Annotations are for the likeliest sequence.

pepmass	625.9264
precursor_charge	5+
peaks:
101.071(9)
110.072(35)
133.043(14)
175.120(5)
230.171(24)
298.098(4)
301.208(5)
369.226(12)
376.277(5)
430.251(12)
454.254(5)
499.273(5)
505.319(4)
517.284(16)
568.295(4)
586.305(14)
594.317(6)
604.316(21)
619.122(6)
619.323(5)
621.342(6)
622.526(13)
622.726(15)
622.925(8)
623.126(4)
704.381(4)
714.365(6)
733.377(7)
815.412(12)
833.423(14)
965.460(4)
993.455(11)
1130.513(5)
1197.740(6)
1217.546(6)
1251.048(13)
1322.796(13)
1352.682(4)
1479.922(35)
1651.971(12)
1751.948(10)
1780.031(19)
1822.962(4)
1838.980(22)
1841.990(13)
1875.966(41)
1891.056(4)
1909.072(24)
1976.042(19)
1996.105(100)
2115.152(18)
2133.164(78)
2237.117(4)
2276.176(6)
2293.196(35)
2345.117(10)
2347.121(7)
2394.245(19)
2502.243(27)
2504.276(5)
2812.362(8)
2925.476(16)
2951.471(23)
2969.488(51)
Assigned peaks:
mz,ion
376.277,y1
505.319,y2
1479.922,y6
1651.971,y8
1780.031,y9
1909.072,y10
1996.105,y11
2133.164,y12
2293.196,y13
2394.245,y14
301.208,b1
430.251,b2
517.284,b3
604.316,b4
833.423,b6
993.455,b7
1130.513,b8
1217.546,b9
1891.056,y10-H2O
2115.152,y12-H2O
2276.176,y13-NH3
2504.276,y15-H2O
499.273,b3-H2O
586.305,b4-H2O
714.365,b5-H2O
815.412,b6-H2O
965.460,a7
622.526,p-NH3⁵⁺
298.098,int C(cam)H
101.071,immonium Q
110.072,immonium H
133.043,immonium C(cam)
230.171,intact tag
622.726,p-NH3⁵⁺ iso1
622.925,p-NH3⁵⁺ iso2
623.126,p-NH3⁵⁺ iso3
Putative peptide: (tmt)-AESSQTC(cam)HSEQGDK(tmt)K(tmt)MEEK(tmt)
Reliability: almost certain
Other contenders: none
Theoretical neutral mass: 3124.5940 Da | Error: +0.5 ppm | Matched intensity: 64% | Cleavages seen: 14 of 18 | Source protein: ATP-dependent DNA helicase Q1 (RECQL, P46063) | Position in protein: 600-618 | Neutral mass: 3124.596 Da

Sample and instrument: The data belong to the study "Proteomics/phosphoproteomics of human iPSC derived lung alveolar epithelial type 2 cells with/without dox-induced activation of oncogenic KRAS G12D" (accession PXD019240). Sampled organism(s): Homo sapiens. Enzymatic digestion was performed using trypsin. Data were collected on Q Exactive HF-X. The software merged each recognised isotope cluster into one peak at charge 1.